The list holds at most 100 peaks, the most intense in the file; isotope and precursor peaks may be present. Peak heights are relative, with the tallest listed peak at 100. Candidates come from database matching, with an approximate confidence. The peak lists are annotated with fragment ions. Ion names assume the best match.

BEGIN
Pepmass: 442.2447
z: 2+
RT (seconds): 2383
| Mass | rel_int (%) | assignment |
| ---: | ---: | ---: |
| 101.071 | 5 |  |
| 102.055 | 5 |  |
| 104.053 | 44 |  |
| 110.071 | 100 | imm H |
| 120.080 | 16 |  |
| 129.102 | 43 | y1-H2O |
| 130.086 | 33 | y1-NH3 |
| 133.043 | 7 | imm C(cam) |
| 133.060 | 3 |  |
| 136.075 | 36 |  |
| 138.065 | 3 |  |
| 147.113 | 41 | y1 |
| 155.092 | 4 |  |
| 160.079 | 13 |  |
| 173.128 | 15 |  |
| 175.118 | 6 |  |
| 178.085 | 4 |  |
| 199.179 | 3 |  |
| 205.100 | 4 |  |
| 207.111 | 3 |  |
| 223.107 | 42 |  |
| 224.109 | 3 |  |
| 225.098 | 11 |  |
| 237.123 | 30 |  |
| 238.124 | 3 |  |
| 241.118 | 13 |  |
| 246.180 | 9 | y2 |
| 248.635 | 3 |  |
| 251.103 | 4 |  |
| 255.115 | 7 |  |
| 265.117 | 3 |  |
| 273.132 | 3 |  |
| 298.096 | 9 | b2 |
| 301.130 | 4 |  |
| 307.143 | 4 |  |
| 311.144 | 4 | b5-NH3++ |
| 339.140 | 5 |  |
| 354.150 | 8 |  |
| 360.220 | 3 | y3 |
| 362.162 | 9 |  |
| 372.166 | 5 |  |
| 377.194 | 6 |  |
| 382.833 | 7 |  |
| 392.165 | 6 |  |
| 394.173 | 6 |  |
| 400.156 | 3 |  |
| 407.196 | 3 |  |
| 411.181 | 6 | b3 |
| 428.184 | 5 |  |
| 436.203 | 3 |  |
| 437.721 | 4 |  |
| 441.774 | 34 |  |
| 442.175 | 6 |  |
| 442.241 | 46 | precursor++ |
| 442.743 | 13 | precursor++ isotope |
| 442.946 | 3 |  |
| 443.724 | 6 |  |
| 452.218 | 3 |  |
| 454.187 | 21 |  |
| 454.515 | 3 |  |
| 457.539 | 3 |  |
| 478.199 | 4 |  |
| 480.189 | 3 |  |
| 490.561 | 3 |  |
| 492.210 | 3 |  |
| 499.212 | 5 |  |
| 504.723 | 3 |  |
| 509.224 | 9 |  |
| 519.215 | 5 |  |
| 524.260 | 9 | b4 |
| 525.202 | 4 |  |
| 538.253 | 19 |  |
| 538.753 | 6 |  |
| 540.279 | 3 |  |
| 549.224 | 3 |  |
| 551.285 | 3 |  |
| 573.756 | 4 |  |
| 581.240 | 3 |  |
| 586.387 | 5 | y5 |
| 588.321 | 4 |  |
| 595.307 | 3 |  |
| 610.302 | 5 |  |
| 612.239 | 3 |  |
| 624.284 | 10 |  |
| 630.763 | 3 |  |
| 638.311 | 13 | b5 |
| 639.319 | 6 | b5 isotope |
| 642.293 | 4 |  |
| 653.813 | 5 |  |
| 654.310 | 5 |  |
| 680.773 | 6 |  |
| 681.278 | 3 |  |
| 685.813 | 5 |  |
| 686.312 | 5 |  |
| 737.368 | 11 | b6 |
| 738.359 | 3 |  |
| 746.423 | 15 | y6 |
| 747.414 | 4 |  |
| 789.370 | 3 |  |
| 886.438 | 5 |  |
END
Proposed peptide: HC(+57.02)IINVK
Estimated confidence: firm
Lower-ranked matches: nothing close
PTMs: carbamidomethylation on C2
Formula: C38H66N12O10S
Calculated mass: 882.4746 Da
Explained intensity: 38%
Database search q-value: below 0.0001
Residues whose order the peaks leave open: none

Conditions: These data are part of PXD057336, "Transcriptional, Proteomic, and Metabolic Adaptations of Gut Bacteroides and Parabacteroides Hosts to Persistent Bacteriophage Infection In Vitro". Digestion: trypsin. Instrument = Orbitrap Exploris 480; fragmentation = HCD.